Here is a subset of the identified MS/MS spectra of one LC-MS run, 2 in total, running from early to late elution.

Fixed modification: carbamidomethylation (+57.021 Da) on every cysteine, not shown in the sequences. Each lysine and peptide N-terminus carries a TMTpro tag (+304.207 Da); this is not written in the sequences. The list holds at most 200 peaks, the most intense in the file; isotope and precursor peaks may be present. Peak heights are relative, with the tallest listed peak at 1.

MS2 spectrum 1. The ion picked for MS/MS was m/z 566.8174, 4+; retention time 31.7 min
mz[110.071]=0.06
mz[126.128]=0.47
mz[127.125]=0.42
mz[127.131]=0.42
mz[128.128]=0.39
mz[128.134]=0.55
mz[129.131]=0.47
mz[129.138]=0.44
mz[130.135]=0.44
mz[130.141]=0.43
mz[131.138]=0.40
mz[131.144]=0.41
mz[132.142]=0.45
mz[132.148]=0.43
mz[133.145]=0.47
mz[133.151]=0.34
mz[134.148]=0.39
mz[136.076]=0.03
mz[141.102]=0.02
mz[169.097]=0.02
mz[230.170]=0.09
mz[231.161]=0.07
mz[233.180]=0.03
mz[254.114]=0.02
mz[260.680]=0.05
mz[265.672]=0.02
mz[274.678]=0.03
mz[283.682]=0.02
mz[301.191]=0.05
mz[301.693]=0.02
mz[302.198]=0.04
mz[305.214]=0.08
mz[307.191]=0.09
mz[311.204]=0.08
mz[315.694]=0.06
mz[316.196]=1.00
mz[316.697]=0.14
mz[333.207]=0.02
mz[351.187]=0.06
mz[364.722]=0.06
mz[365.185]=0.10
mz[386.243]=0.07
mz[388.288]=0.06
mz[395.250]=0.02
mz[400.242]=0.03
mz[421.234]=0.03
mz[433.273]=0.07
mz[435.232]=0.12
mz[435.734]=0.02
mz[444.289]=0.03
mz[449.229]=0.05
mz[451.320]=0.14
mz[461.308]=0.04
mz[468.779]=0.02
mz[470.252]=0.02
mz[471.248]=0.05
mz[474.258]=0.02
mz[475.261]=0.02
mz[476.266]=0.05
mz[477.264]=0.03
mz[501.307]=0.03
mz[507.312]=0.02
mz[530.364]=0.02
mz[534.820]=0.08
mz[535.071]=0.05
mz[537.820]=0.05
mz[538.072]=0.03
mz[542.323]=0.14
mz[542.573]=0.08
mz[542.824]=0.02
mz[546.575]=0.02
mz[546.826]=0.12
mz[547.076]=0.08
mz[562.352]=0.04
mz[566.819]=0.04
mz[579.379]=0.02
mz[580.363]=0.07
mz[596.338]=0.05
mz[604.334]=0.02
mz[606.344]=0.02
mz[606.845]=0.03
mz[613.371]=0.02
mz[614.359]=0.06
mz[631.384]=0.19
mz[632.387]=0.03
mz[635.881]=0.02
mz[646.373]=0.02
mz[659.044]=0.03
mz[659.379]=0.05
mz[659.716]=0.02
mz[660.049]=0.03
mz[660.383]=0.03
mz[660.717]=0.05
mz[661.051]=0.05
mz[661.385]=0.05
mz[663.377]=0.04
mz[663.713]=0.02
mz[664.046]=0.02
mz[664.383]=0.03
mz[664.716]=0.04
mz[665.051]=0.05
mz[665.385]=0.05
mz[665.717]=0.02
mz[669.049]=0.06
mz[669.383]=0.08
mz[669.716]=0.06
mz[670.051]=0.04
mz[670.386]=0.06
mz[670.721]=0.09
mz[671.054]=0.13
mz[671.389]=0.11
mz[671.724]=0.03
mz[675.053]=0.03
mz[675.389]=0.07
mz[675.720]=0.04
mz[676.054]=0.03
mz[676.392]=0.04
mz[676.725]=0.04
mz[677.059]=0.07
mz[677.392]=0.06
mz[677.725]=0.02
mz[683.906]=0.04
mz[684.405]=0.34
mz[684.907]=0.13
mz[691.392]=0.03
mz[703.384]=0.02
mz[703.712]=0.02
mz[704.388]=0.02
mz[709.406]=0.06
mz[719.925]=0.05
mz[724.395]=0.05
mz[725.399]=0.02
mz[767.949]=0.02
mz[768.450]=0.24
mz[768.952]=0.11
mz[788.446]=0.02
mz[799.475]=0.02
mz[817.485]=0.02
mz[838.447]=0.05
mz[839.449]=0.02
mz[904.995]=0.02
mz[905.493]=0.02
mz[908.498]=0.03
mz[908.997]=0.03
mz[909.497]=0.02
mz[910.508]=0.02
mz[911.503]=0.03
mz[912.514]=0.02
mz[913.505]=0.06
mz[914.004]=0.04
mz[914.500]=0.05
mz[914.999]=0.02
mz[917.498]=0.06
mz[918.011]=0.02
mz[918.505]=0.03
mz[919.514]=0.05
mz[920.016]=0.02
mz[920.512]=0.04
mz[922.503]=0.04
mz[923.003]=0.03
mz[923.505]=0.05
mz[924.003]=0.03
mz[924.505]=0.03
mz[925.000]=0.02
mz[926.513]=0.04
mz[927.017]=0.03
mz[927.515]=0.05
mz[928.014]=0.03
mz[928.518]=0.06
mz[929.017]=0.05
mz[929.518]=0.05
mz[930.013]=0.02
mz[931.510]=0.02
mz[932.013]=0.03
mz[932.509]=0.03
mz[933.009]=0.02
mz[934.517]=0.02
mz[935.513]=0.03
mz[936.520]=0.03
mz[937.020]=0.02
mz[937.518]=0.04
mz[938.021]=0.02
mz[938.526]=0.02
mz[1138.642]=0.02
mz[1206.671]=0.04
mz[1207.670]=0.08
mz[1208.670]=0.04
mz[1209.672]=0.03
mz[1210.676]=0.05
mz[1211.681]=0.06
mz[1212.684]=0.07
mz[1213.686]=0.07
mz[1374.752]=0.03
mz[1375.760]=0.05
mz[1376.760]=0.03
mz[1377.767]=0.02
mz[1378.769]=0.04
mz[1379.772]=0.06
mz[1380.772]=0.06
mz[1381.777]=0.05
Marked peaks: [(451.320, "y1"), (580.363, "y2"), (709.406, "y3"), (838.447, "y4"), (635.881, "y5²⁺"), (684.405, "y6²⁺"), (719.925, "y7²⁺"), (768.450, "y8²⁺"), (231.161, "b1²⁺"), (274.678, "b2²⁺"), (365.185, "b3²⁺"), (449.229, "b5²⁺"), (562.352, "y2-H2O"), (691.392, "y3-H2O"), (265.672, "b2-H2O²⁺"), (631.384, "b3-H3PO4"), (316.196, "b3-H3PO4²⁺"), (364.722, "b4-H3PO4²⁺"), (799.475, "b5-H3PO4"), (400.242, "b5-H3PO4²⁺"), (542.323, "precursor-H3PO4⁴⁺"), (566.819, "precursor⁴⁺"), (141.102, "int(PA-CO)"), (169.097, "int(PA)"), (530.364, "int(PK)"), (788.446, "int(PKEE)"), (305.214, "tag ion"), (126.128, "reporter ion"), (127.125, "reporter ion"), (127.131, "reporter ion"), (128.128, "reporter ion"), (128.134, "reporter ion"), (129.131, "reporter ion"), (129.138, "reporter ion"), (130.135, "reporter ion"), (130.141, "reporter ion"), (131.138, "reporter ion"), (131.144, "reporter ion"), (132.142, "reporter ion"), (132.148, "reporter ion"), (133.145, "reporter ion"), (133.151, "reporter ion"), (134.148, "reporter ion"), (316.697, "b3-H3PO4²⁺ isotope"), (542.573, "precursor-H3PO4⁴⁺ isotope"), (542.824, "precursor-H3PO4⁴⁺ 2nd isotope"), (632.387, "b3-H3PO4 isotope"), (684.907, "y6²⁺ isotope"), (768.952, "y8²⁺ isotope"), (839.449, "y4 isotope")]
Candidates:
- RST[Phospho]PAPKEEEK | good
- RS[Phospho]TPAPKEEEK | speculative
Localization is not certain.
Calculated mass: 2263.2395 Da; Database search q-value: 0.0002; Neutral mass: 2263.240 Da; Residues the ladder does not order: none

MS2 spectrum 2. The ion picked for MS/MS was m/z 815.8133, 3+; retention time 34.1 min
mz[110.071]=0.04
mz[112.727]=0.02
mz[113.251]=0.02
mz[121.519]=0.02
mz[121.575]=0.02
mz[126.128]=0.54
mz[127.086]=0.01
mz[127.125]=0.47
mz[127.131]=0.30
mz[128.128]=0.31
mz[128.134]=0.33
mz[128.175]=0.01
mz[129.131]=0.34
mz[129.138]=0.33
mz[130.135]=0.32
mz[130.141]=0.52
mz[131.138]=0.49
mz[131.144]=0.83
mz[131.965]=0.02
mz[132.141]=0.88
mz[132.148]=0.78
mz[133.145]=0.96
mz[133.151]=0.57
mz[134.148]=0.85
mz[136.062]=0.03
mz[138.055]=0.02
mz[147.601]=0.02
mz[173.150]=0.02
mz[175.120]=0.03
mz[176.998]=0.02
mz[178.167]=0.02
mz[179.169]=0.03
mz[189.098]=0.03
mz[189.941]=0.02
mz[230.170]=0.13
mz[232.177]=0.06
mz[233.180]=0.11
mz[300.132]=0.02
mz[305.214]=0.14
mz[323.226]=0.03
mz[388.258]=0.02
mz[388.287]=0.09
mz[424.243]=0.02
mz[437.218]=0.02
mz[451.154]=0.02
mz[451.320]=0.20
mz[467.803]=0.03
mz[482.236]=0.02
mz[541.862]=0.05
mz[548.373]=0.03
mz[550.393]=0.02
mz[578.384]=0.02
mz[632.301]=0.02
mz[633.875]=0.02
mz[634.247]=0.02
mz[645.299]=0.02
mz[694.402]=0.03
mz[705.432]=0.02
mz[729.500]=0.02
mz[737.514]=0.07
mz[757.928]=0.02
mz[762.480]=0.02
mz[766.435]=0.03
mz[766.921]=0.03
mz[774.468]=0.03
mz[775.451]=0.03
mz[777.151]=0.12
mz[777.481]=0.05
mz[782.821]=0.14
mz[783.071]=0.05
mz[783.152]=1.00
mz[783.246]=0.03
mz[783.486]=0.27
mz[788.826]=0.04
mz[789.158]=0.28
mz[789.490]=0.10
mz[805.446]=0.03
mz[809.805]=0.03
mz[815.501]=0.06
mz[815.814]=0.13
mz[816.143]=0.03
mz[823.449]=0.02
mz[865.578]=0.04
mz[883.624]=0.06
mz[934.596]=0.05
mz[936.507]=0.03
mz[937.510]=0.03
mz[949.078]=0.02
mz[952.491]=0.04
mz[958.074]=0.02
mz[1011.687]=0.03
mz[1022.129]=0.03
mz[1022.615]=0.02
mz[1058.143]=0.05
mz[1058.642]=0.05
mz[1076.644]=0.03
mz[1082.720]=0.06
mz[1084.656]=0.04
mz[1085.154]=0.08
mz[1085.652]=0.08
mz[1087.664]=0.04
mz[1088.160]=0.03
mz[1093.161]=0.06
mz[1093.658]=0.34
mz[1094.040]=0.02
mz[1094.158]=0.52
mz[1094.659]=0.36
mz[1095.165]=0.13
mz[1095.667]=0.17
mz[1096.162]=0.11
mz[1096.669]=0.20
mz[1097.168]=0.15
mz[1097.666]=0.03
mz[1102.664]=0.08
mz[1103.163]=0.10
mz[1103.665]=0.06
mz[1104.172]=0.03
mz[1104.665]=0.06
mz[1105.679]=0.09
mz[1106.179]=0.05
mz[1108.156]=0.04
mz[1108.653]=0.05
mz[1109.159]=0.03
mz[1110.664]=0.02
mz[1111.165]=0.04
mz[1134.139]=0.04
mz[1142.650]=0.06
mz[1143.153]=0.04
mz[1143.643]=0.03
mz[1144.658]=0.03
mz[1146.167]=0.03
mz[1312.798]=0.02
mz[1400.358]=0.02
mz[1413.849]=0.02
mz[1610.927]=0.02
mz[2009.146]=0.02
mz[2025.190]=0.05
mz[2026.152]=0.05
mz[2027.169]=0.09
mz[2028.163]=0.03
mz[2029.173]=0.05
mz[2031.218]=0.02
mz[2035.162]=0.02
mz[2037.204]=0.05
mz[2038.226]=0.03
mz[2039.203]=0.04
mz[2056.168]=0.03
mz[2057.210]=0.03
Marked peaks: [(451.320, "y1"), (883.624, "y2"), (1011.687, "y3"), (1082.720, "y4"), (541.862, "y4²⁺"), (1312.798, "y6"), (1413.849, "y7"), (737.514, "b1"), (865.578, "b2"), (1610.927, "y9-H3PO4"), (934.596, "b3-H3PO4"), (467.803, "b3-H3PO4²⁺"), (949.078, "b9-H3PO4²⁺"), (783.152, "precursor-H3PO4³⁺"), (809.805, "precursor-H2O³⁺"), (815.814, "precursor³⁺"), (305.214, "tag ion"), (126.128, "reporter ion"), (127.125, "reporter ion"), (127.131, "reporter ion"), (128.128, "reporter ion"), (128.134, "reporter ion"), (129.131, "reporter ion"), (129.138, "reporter ion"), (130.135, "reporter ion"), (130.141, "reporter ion"), (131.138, "reporter ion"), (131.144, "reporter ion"), (132.141, "reporter ion"), (132.148, "reporter ion"), (133.145, "reporter ion"), (133.151, "reporter ion"), (134.148, "reporter ion"), (783.486, "precursor-H3PO4³⁺ isotope"), (816.143, "precursor³⁺ isotope")]
Candidates:
- KQS[Phospho]TTEAQKK | firm
Calculated mass: 2444.4146 Da; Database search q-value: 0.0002; Neutral mass: 2444.418 Da; Residues the ladder does not order: T5-E6

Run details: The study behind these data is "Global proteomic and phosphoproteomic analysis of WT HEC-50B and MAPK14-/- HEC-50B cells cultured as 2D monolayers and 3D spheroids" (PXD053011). Organism(s): Homo sapiens. Recorded for this sample: strain: HEC-50B; material: cells; time: 12 days culture; extract: phosphopeptides (Fe-NTA enrichment); mixed conditions: wild type and MAPK14 knockout, 2D monolayer and 3D spheroid; fraction: 1. Protease used: trypsin. Recorded with HCD fragmentation (instrument: Orbitrap Exploris 480).